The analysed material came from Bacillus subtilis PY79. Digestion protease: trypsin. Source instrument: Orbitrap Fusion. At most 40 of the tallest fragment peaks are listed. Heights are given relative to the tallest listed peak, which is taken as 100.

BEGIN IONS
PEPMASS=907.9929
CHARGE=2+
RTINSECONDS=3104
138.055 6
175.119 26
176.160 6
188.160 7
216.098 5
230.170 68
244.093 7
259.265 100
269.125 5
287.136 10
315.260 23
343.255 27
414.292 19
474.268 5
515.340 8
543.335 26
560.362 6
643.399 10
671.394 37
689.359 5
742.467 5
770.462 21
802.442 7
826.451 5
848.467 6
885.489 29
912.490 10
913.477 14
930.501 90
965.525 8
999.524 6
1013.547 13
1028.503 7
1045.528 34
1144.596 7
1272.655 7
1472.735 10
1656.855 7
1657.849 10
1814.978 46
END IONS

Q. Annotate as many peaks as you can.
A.
- 175.119: y1+
- 474.268: y4+
- 689.359: y6+
- 802.442: y7+
- 930.501: y8+
- 1045.528: y9+
- 1144.596: y10+
- 1272.655: y11+
- 1472.735: y13+
- 343.255: b1+
- 414.292: b2+
- 543.335: b3+
- 671.394: b4+
- 770.462: b5+
- 885.489: b6+
- 1013.547: b7+
- 287.136: y2-NH3+
- 912.490: y8-H2O+
- 913.477: y8-NH3+
- 1028.503: y9-NH3+
- 315.260: a1+
- 515.340: a3+
- 643.399: a4+
- 742.467: a5+
- 1814.978: p+
- 216.098: internal SQ
- 244.093: internal N[Deamidated]Q
- 230.170: cleaved tag

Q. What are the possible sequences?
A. [TMT6plex]-IAEQVN[Deamidated]QLSQAVER, 99%

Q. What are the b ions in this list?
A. b1, b2, b3, b4, b5, b6 and b7.

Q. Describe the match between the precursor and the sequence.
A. Theory gives m/z 907.9941; the error is then -1.3 ppm.